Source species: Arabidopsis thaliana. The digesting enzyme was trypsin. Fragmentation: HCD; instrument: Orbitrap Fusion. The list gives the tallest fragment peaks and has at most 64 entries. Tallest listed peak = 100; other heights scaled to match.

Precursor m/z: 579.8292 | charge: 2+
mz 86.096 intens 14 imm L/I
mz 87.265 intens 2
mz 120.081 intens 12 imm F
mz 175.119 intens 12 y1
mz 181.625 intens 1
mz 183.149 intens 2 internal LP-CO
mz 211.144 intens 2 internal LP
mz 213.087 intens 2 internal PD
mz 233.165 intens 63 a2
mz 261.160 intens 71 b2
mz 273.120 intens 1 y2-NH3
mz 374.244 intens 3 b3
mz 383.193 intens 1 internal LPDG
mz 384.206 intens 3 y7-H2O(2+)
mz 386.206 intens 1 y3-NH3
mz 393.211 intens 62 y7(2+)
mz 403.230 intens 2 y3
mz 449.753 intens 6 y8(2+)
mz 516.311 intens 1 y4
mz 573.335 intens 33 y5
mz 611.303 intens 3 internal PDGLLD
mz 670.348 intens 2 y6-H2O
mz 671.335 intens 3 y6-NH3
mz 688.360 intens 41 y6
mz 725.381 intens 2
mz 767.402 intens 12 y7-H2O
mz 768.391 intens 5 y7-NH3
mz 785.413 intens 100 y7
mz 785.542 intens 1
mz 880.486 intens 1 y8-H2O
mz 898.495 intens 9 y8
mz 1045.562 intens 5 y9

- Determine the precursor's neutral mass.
  (m/z − 1.00728) × 2 = 1157.644 Da.

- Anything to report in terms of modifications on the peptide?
  No, none.

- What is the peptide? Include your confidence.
  IFLPDGLLDR (prob. 0.99)

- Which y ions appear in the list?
  y1, y3, y4, y5, y6, y7, y8 and y9.

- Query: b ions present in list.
  b2 and b3.

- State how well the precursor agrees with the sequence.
  Referenced to the computed m/z of 579.8295, the error is -0.5 ppm.

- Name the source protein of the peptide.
  Chlorophyll a-b binding protein CP26, chloroplastic (LHCB5, Q9XF89), residues 69 to 78; it is shared, with other genes numbering 2.